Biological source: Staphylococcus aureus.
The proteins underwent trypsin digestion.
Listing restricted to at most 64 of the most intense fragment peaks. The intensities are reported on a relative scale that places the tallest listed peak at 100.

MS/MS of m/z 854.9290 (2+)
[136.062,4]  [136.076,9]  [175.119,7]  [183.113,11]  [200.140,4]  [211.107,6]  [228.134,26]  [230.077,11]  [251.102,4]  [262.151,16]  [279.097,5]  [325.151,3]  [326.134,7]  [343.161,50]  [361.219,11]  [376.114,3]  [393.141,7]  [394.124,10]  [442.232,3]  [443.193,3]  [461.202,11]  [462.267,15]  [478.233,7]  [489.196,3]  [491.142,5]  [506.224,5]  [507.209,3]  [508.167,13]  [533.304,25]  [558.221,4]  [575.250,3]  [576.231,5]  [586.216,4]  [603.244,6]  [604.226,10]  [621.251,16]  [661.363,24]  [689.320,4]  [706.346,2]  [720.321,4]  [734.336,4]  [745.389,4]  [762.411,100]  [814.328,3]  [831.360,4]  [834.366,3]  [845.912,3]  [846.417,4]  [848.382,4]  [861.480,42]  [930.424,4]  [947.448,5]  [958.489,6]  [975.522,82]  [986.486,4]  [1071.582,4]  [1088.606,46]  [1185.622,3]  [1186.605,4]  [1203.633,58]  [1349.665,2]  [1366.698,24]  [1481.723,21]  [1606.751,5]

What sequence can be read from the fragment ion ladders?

The neutral mass calculated from the precursor m/z 854.9290 and charge 2+ is 1707.843 Da.

y series read C-terminus first; origin at water plus a proton (19.018):
y1 175.119: +156.101 = R
y2 262.151: +87.032 = S
y3 361.219: +99.068 = V
y4 462.267: +101.048 = T
y5 533.304: +71.037 = A
y6 661.363: +128.059 = Q
y7 762.411: +101.048 = T
y8 861.480: +99.069 = V
y9 975.522: +114.042 = N
y10 1088.606: +113.084 = L/I
y11 1203.633: +115.027 = D
y12 1366.698: +163.065 = Y
y13 1481.723: +115.025 = D
Remainder from the last y ion to MH+: 227.13 = a gap that may be A + R, or L/I + N, or Q + V (this step gives no order)

b ladder as read from the N-terminus, with a proton (1.007) as the base:
b2 228.134: +227.127 = a gap that may be A + R, or L/I + N, or Q + V (this step gives no order)
b3 343.161: +115.027 = D
b4 506.224: +163.063 = Y
b5 621.251: +115.027 = D
b6 734.336: +113.085 = L/I
b7 848.382: +114.046 = N
b8 947.448: +99.066 = V

These steps get as far as (227.127 Da)DYDLNVTQATVSR, leaving the gaps open. Each L may be isoleucine.

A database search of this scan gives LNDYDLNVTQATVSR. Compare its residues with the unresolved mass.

227.127 Da is LN, whose residues add up to 227.127.
Total: 1707.843 Da calculated, 1707.843 Da from the precursor.

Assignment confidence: very high, 99%
Labelled peaks: Imm-Y = 136.08, y1 = 175.12, a2 = 200.14, b2-NH3 = 211.11, b2 = 228.13, int. ND = 230.08, int. DY-CO = 251.10, y2 = 262.15, int. DY = 279.10, b3-H2O = 325.15, b3-NH3 = 326.13, b3 = 343.16, y3 = 361.22, int. NDY = 393.14, int. DYD = 394.12, int. DLNV = 442.23, y4 = 462.27, a4 = 478.23, b4-NH3 = 489.20, b4 = 506.22, int. DYDL = 507.21, int. NDYD = 508.17, y5 = 533.30, b5-H2O = 603.24, b5-NH3 = 604.23, b5 = 621.25, y6 = 661.36, a6 = 706.35, b6 = 734.34, y7-NH3 = 745.39, y7 = 762.41, prec-NH3++ = 846.42, b7 = 848.38, y8 = 861.48, b8-NH3 = 930.42, b8 = 947.45, y9-NH3 = 958.49, y9 = 975.52, y10-NH3 = 1071.58, y10 = 1088.61, y11-H2O = 1185.62, y11-NH3 = 1186.61, y11 = 1203.63, y12-NH3 = 1349.67, y12 = 1366.70, y13 = 1481.72